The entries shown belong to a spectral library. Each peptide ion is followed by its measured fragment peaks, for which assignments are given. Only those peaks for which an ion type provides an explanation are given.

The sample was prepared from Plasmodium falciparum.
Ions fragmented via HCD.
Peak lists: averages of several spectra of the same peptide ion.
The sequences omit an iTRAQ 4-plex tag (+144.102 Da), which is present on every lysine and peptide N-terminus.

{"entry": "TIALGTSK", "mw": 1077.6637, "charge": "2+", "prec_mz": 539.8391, "mz_array": [536.316, 649.400, 720.437, 430.278, 530.833, 378.247, 833.521, 543.362, 291.214, 359.241, 479.294, 246.157, 218.162, 518.303, 145.109, 600.383, 515.368, 402.282, 331.246, 631.388, 702.428, 341.231, 683.422, 701.431, 461.281], "intensity_array": [100, 59, 46, 40, 27, 26, 24, 21, 19, 19, 18, 17, 15, 12, 12, 7, 7, 7, 5, 4, 4, 2, 2, 2, 1], "ion": ["y4", "y5", "y6", "b3", "p-H2O^2", "y2", "y7", "b4", "y1", "b2", "y3", "b1", "a1", "y4-H2O", "tag ion", "b5", "a4", "a3", "a2", "y5-H2O", "y6-H2O", "b2-H2O", "b6-H2O", "b6", "y3-H2O"]}
Probability: 0.99